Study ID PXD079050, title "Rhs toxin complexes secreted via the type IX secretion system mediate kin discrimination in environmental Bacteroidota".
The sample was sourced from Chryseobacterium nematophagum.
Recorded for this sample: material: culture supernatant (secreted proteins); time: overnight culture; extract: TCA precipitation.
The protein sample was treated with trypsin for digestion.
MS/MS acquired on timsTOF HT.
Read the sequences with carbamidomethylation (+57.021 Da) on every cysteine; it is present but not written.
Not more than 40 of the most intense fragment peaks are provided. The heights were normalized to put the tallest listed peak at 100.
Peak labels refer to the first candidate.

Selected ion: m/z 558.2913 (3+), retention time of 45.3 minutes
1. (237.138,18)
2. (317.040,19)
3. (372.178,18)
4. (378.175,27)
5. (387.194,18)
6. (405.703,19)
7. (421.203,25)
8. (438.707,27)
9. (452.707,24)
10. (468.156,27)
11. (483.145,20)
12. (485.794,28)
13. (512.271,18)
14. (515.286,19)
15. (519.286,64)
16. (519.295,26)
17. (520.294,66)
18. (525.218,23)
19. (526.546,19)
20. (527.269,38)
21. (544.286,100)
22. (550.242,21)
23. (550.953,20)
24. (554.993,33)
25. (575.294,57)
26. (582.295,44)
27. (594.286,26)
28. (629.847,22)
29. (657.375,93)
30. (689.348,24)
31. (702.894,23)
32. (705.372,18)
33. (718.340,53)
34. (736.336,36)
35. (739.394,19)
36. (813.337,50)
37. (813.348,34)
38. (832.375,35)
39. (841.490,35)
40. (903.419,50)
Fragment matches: 527.27: y4-NH3, 544.29: y4, 550.24: b4, 657.38: y5, 718.34: b6, 832.38: b7, 841.49: y7, 903.42: b8
Proposed peptides: {"MFRDPANALLPNWK": 0.90}
Molecular formula: C77H117N21O19S | Error: -2.1 ppm | Intensity explained: 32% | Cleavages seen: 6 of 13 | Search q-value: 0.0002 | Taxon: Chryseobacterium nematophagum | Precursor neutral mass: 1671.852 Da | Order not fixed by the main ion series: M1-D4, P5-A6, P11-K14